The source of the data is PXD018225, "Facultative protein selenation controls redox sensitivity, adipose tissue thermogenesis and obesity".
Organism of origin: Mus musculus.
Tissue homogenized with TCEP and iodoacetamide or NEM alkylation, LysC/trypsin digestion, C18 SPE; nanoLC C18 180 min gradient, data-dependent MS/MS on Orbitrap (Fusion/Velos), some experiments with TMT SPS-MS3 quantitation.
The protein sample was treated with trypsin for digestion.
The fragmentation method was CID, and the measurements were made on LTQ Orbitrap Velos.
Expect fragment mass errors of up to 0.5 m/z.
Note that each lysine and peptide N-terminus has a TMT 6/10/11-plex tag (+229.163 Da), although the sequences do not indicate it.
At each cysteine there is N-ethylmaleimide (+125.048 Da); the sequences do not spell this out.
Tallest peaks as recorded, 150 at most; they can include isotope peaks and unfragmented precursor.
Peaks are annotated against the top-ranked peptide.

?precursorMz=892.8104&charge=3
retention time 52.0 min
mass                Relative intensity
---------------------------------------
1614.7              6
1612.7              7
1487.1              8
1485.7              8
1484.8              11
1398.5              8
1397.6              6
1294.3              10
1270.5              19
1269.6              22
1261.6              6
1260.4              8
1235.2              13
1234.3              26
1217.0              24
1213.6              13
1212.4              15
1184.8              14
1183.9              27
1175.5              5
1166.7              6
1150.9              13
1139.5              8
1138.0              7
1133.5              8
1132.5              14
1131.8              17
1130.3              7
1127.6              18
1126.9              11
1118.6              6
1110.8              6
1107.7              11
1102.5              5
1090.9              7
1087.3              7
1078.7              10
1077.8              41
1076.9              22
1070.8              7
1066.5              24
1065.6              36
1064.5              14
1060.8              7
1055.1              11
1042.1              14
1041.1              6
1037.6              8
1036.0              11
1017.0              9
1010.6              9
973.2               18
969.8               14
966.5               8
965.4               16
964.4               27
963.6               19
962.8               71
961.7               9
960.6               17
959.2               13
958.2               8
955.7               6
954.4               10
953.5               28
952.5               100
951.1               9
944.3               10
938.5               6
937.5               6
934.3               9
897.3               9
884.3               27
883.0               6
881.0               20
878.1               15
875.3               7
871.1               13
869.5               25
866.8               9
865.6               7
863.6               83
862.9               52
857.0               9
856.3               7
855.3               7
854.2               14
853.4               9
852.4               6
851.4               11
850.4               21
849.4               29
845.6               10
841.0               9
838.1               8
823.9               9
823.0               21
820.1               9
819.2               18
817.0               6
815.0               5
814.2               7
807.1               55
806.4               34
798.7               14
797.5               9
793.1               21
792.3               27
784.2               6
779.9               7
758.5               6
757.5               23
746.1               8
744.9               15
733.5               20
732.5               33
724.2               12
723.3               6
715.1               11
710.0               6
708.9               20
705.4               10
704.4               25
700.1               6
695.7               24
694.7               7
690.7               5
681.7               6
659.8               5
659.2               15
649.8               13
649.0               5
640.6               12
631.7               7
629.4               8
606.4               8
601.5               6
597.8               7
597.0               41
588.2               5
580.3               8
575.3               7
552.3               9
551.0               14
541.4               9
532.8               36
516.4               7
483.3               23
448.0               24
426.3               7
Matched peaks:
732.5  y_3
952.5  y_5
1065.6  y_6
1269.6  y_8
1484.8  y_10
1612.7  y_11
807.1  y_11^2
960.6  y_14^2
516.4  b_3
629.4  b_4
757.5  b_5
448.0  b_6^2
483.3  b_7^2
1064.5  b_8
532.8  b_8^2
597.0  b_9^2
640.6  b_10^2
704.4  b_11^2
806.4  b_13^2
862.9  b_14^2
973.2  b_16^2
1087.3  b_17^2
733.5  y_3 M+1
758.5  b_5 M+1
953.5  y_5 M+1
1066.5  y_6 M+1
1270.5  y_8 M+1
1485.7  y_10 M+1
First choice: SAQLQHAVQSQGFIGYCQK, probability 0.99
Calculated mass: 2675.3896 Da | Cleavages seen: 13 of 18 | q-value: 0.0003 | Protein's organism: Mus musculus | Precursor neutral mass: 2675.409 Da | Stretches of unproven order: S1-Q3, G12-F13, G15-Y16, Q18-K19